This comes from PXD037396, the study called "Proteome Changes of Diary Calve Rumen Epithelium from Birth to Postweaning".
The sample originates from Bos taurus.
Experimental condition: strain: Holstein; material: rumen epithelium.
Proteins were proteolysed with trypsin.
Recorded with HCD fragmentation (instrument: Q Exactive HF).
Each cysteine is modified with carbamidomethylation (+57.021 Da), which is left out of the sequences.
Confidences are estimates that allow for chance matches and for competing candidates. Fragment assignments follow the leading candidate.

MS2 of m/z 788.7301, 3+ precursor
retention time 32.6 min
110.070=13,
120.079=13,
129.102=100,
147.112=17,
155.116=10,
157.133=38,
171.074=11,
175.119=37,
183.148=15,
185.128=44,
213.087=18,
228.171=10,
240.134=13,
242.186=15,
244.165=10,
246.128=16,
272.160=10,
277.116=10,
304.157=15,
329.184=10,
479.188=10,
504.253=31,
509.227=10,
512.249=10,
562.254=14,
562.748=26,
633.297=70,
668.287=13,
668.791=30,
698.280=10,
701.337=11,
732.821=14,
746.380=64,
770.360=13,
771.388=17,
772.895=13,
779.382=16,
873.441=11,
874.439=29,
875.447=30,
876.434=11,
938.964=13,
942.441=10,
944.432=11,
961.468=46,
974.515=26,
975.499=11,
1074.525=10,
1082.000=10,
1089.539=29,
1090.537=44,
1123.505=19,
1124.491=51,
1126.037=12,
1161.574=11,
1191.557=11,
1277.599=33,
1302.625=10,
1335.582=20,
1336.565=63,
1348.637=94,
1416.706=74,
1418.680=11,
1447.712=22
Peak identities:
m/z 120.079: F immonium
m/z 157.133: a2
m/z 175.119: y1
m/z 185.128: b2
m/z 244.165: a3
m/z 272.160: b3
m/z 329.184: int LSQ
m/z 504.253: y4
m/z 633.297: y5
m/z 746.380: y6
m/z 772.895: y14^2+
m/z 874.439: y7
m/z 938.964: y17^2+
m/z 944.432: y8-NH3
m/z 961.468: y8
m/z 1090.537: y20^2+
m/z 1126.037: y21^2+
m/z 1161.574: y10
m/z 1302.625: y12-NH3
m/z 1416.706: y13
Peptide matches:
  LASSEGFQKPSASLSQLESQNR | very high
Elemental formula: C99H162N30O37
Calculated monoisotopic mass: 2363.1717 Da
Precursor mass error: -1.4 ppm
Share of listed intensity explained: 39%
From protein: Cingulin (CGN, F1MYN2)
Protein's organism: Bos taurus
Order not fixed by the main ion series: S4-E5, G6-Q8, P10-A12, S13-L14, S19-N21
Apparently also in the isolation window: KVAGMDVELTVEER [z=2] - b2 228.171, y7 875.447, y8 974.515, y9 1089.539, y11 1277.599, y12 1348.637, y13 1447.712